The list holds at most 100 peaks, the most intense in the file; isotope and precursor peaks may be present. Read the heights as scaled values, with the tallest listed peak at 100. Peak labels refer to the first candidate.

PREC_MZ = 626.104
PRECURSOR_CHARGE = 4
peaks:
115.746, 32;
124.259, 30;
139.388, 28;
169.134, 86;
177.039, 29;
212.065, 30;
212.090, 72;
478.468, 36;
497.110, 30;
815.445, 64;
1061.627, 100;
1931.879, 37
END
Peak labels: b8 815.445; y11 1061.627
Match: NRIVTGSSPVTTQVPHAVGIALAGR [about even, 60%]

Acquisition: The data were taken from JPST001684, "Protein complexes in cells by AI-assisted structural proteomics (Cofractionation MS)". Species: Bacillus subtilis subsp. subtilis str. 168. Experimental condition: strain: 168. The protein sample was treated with trypsin for digestion. MS/MS acquired on Q Exactive.